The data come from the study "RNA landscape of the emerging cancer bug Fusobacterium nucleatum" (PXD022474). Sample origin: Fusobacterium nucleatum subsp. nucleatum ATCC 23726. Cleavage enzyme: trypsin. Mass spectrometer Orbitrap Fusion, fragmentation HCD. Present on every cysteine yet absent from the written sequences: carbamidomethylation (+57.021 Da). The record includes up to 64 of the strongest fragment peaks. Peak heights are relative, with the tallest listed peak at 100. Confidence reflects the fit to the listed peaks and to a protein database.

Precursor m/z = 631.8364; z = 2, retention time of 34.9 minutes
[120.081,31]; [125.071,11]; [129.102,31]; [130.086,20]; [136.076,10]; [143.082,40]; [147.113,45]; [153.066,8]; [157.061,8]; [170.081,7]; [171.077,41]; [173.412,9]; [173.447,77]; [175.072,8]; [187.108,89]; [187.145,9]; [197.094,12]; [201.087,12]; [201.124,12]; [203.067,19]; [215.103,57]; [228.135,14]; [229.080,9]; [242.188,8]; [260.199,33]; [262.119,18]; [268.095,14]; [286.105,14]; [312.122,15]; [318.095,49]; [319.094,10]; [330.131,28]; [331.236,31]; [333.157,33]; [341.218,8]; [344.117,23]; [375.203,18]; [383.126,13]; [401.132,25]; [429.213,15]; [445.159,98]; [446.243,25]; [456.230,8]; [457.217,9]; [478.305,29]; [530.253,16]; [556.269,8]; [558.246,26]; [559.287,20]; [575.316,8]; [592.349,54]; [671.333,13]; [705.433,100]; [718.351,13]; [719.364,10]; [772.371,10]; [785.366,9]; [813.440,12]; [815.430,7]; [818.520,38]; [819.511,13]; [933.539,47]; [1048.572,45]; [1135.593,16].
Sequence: [Delta:H(2)C(2)]-TSDDILNFAIK (about even) / [Delta:H(2)C(2)]-TSDDILNFALK (less likely)
The sequence fits with Ile and with Leu.
Interpreted peaks for the first candidate: 120.08 F immonium | 129.10 y(1)-18 | 130.09 y(1)-17 | 147.11 y(1) | 175.07 int(SD-28) | 187.11 a(2) | 197.09 b(2)-18 | 203.07 int(SD) | 215.10 b(2) | 228.14 int(LN) | 242.19 y(2)-18 | 260.20 y(2) | 262.12 int(NF) | 312.12 b(3)-18 | 318.10 int(SDD) | 330.13 b(3) | 331.24 y(3) | 333.16 int(NFA) | 341.22 int(ILN) | 375.20 int(LNF) | 445.16 b(4) | 446.24 int(LNFA) | 478.31 y(4) | 558.25 b(5) | 575.32 y(5)-17 | 592.35 y(5) | 671.33 b(6) | 705.43 y(6) | 785.37 b(7) | 818.52 y(7) | 933.54 y(8) | 1048.57 y(9) | 1135.59 y(10)